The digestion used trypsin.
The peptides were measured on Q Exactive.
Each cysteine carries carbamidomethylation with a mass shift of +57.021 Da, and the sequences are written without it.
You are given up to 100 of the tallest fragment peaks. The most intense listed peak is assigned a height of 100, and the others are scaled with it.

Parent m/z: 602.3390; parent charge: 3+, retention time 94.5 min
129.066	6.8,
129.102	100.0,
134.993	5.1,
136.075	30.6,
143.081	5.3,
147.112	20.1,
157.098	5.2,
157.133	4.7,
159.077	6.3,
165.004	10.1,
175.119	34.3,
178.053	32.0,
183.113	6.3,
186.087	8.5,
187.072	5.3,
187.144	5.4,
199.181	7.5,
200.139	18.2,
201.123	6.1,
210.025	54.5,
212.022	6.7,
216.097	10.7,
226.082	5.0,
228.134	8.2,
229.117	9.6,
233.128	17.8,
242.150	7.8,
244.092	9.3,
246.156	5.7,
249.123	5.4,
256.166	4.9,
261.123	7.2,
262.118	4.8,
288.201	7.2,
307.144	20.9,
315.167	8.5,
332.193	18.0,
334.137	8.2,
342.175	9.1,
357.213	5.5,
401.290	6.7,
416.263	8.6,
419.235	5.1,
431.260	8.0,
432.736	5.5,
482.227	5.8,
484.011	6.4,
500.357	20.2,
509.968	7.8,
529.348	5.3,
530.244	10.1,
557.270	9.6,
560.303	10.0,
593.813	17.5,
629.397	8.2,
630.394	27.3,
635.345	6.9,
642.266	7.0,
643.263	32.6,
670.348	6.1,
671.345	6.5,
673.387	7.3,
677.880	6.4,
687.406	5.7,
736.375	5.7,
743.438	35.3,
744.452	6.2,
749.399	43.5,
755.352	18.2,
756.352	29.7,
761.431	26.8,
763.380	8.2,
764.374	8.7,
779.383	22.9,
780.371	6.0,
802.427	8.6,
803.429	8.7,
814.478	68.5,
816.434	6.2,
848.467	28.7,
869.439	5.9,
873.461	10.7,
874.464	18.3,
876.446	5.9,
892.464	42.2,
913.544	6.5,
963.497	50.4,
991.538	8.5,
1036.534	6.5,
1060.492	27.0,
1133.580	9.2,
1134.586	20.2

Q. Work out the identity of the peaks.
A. [(175.12, "y1 +R"), (288.20, "y2 +I"), (401.29, "y3 +L"), (500.36, "y4 +V"), (629.40, "y5 +E"), (743.44, "y6 +N"), (814.48, "y7 +A"), (913.54, "y8 +V"), (157.10, "b2 +GV"), (779.38, "b8"), (892.46, "b9 +L"), (991.54, "b10 +V"), (816.43, "y15-NH3++"), (874.46, "b9-H2O"), (129.10, "a2"), (315.17, "internal QVS")]

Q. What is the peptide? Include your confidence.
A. GVQVSHGNLVANEVLIR
Certainty: 0.99

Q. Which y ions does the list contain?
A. y1, y2, y3, y4, y5, y6, y7 and y8.

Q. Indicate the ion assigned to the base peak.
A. It is a2 at m/z 129.102: the first 2 residues (GV), charge 1+, minus CO.